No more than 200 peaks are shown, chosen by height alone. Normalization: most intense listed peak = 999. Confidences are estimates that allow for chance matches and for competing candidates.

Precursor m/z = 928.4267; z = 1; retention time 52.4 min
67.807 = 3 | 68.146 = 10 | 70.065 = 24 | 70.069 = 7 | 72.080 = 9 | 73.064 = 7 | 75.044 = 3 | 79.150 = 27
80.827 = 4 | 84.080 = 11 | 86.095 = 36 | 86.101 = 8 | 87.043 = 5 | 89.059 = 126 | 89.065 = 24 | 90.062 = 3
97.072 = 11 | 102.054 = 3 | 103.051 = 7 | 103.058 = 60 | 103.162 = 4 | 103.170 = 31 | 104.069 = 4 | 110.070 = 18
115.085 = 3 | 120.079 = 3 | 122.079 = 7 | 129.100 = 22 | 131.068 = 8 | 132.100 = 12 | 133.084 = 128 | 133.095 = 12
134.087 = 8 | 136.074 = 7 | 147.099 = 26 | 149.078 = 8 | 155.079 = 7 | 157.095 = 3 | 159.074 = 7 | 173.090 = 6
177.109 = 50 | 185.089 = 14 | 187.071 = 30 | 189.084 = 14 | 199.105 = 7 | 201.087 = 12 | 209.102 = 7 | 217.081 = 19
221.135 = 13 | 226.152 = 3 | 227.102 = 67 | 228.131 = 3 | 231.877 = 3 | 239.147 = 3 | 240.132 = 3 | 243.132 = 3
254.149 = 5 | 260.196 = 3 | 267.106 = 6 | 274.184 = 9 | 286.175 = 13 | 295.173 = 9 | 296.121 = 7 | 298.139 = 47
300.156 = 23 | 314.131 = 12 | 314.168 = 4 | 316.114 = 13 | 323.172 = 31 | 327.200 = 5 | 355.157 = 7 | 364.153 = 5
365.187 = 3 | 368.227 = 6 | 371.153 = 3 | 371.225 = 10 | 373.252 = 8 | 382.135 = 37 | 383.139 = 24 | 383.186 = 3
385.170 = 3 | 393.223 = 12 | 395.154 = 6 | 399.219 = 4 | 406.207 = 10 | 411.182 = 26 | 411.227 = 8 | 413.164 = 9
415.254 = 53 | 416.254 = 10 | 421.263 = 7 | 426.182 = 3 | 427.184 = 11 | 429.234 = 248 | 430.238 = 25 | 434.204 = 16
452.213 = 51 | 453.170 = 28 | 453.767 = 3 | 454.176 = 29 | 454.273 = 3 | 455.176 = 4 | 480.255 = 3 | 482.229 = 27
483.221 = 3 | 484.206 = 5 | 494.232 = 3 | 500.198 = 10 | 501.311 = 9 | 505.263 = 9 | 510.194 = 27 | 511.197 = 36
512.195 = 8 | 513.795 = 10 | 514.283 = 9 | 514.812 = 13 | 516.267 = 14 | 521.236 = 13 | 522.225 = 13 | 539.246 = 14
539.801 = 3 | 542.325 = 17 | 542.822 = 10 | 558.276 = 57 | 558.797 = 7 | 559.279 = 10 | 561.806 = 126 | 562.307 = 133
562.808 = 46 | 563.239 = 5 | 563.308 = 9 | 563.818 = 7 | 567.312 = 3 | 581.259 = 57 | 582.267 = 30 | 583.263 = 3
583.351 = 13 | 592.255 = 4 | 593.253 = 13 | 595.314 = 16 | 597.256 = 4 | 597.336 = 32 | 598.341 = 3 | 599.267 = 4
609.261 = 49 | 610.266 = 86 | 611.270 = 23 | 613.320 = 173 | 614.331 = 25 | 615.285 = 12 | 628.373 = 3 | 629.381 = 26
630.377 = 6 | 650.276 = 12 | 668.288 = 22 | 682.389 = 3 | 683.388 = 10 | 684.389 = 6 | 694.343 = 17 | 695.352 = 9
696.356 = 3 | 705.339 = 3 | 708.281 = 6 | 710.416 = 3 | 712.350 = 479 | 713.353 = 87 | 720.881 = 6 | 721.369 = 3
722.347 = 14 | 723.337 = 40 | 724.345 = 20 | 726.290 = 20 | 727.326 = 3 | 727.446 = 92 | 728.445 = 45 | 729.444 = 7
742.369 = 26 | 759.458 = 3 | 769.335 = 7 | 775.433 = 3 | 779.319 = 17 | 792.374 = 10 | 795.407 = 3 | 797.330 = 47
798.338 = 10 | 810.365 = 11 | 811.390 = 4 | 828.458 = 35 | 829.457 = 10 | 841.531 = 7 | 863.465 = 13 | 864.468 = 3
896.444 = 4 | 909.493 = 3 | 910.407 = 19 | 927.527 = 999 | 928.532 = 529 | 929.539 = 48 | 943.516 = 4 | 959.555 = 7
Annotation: 70.065: immonium P, 86.095: immonium L/I, 102.054: immonium E, 132.100: y1, 159.074: a2, 187.071: b2, 298.139: int. PEA, 316.114: b3, 385.170: a4, 395.154: b4-18, 411.227: y4-18, 413.164: b4, 429.234: y4, 430.238: y4 M+1, 500.198: b5, 516.267: y5, 595.314: y6-18, 597.256: b6, 613.320: y6, 708.281: b7-18, 726.290: b7, 742.369: y7, 769.335: a8, 779.319: b8-18, 797.330: b8, 798.338: b8 M+1, 910.407: parent-18
Rank 1: GEEPSPEAL (99%)
PTMs: none; Theoretical neutral mass: 927.4185 Da; Precursor error: +0.9 ppm; Matched intensity: 14%; Backbone bonds with an ion: 7 of 8; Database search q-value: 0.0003; Source protein: Serine/threonine-protein kinase SIK3 (SIK3, Q9Y2K2); Position in protein: 451-459; Species: Homo sapiens; Neutral mass: 927.419 Da; Order taken from the database: G1-E2

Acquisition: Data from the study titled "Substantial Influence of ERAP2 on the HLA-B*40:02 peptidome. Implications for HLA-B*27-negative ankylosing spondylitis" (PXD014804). Source organism: Homo sapiens. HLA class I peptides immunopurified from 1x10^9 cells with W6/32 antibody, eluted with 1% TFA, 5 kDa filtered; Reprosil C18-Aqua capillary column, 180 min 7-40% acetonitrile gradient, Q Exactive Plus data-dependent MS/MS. The sample: strain: HMy2.C1R transfected with HLA-B*40:02; material: B lymphoblastoid cells; extract: HLA class I-bound peptides (W6/32 immunoaffinity, acid elution). The peptides under study were measured in the absence of a protease digestion step. MS/MS fragmentation: HCD.